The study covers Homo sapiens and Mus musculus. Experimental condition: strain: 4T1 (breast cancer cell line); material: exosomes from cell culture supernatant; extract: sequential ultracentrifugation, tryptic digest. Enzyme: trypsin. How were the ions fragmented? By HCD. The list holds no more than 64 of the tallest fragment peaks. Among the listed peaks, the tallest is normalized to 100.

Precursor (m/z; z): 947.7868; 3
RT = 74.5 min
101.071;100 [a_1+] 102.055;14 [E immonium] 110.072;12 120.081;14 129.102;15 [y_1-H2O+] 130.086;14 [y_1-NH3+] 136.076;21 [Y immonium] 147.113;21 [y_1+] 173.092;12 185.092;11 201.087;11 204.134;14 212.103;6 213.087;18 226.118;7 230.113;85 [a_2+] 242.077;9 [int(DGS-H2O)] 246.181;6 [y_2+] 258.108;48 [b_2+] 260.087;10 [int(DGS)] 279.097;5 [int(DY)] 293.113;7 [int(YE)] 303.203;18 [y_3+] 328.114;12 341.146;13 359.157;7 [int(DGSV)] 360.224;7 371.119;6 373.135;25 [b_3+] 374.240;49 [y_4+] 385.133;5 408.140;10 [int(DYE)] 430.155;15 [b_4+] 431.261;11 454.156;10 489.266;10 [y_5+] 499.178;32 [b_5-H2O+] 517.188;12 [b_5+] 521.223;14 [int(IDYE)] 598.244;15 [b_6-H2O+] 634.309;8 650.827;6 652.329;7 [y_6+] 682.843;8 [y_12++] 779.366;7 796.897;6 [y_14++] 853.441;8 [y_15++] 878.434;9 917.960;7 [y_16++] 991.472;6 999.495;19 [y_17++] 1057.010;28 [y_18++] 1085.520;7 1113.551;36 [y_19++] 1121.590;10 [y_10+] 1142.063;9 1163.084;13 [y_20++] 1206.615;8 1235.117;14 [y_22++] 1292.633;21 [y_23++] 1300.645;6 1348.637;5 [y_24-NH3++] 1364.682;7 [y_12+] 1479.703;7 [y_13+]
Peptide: (+57.02)-AEDGSVIDYELIDQDARELYDAGVK (0.65); AE(+57.02)DGSVIDYELIDQDARELYDAGVK (0.05)
Precursor neutral mass: 2840.339 Da